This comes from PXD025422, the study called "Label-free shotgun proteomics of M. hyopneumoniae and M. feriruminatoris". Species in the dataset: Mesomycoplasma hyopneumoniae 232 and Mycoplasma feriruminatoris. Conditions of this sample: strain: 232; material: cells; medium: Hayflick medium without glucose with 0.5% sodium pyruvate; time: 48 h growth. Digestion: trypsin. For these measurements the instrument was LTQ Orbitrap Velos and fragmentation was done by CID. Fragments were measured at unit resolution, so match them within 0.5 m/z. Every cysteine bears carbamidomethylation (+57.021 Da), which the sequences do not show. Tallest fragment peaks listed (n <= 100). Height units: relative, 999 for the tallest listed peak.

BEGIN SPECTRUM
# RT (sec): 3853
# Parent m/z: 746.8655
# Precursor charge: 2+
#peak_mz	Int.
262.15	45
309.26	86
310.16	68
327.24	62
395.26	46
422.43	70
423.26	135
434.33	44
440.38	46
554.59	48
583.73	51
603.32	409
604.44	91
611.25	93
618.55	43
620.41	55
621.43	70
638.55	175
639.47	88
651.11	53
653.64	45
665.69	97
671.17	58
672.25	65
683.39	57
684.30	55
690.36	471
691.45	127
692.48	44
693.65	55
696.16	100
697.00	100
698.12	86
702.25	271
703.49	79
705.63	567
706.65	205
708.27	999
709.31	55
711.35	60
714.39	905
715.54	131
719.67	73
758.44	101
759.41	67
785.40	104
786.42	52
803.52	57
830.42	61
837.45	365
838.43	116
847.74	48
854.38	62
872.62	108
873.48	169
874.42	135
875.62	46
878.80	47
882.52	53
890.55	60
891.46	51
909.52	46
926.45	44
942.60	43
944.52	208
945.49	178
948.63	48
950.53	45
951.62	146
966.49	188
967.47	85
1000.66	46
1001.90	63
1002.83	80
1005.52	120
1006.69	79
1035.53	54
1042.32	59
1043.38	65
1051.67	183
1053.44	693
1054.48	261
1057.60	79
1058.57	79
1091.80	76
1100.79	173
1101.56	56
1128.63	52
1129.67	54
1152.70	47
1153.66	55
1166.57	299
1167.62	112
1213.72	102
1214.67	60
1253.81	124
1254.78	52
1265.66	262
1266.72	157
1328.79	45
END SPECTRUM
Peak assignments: y(2) +DK 262.15, y(5) +PED 603.32, y(6) +S 690.36, y(7) +F 837.45, y(8) +E 966.49, y(9) +S 1053.44, y(10) +I 1166.57, y(11) +V 1265.66, b(3) +QVV 327.24, b(4) +I 440.38, b(7) +SEF 803.52, b(8) +S 890.55, y(6)-H2O 672.25, y(9)-H2O 1035.53, b(3)-H2O 309.26, b(4)-H2O 422.43, b(4)-NH3 423.26, b(7)-H2O 785.40, b(8)-NH3 873.48, b(11)-H2O 1213.72, y(5)+i 604.44, y(6)+i 691.45, y(7)+i 838.43, y(8)+i 967.47, y(9)+i 1054.48, y(10)+i 1167.62, y(11)+i 1266.72
Proposed peptide: QVVISEFSPEDDK
Reliability: 99%
Alternatives: -
Monoisotopic mass: 1491.7093 Da; Explained intensity: 37%; Source protein: Uncharacterized protein (mhp493, Q600G2); Protein positions: 111-123; Measured neutral mass: 1491.716 Da; Stretches of unproven order: Q1-V2, P9-D11, D12-K13